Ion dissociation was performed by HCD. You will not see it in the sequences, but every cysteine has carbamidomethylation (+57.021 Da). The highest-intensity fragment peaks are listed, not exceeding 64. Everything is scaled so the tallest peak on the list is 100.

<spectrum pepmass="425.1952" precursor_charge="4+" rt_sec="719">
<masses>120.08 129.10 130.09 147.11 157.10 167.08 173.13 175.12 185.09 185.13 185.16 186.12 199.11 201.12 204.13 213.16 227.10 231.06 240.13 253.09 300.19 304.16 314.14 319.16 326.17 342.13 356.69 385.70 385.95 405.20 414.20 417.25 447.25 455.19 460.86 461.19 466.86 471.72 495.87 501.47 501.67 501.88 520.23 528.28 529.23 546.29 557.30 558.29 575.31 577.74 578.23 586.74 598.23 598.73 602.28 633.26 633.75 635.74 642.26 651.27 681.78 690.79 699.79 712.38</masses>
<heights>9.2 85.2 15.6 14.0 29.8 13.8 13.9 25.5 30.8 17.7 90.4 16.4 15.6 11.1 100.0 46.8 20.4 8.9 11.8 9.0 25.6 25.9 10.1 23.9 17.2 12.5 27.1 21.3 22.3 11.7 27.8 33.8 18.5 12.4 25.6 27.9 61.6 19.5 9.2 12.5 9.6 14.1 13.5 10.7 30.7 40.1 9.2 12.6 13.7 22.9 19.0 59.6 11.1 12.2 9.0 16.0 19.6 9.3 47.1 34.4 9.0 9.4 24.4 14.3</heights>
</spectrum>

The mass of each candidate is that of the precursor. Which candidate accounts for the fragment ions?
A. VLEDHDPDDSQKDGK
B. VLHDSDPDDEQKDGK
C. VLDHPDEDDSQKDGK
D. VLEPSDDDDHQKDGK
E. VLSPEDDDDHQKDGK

Answer E: VLSPEDDDDHQKDGK. Matching b and y ions: 8 for A, 7 for B, 8 for C, 13 for D and 17 for E.

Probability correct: 99%
Annotation: y2 = 204.13; a2 = 185.16; y1-H2O = 129.10; y12^3 = 466.86; y10^2 = 586.74; y11-H2O^2 = 642.26; b2 = 213.16; y11^2 = 651.27; internal SP = 185.09; y9^2 = 529.23; internal SP-CO = 157.10; y7^2 = 414.20; y6^2 = 356.69; b3 = 300.19; y12^2 = 699.79; y3 = 319.16; y10-H2O^2 = 577.74; internal PE = 227.10; y8^2 = 471.72; y10-NH3^2 = 578.23; y4 = 447.25; y2-H2O = 186.12; y1-NH3 = 130.09; internal PE-CO = 199.11; y6 = 712.38; y1 = 147.11; internal LS-CO = 173.13; internal SP-H2O = 167.08; y5 = 575.31; y9-H2O^2 = 520.23; y5-NH3 = 558.29; internal PED = 342.13; y7-H2O^2 = 405.20; internal LS = 201.12; internal SPE = 314.14; y12-H2O^2 = 690.79; y5-H2O = 557.30; y13^3 = 495.87; internal DH = 253.09; internal DD = 231.06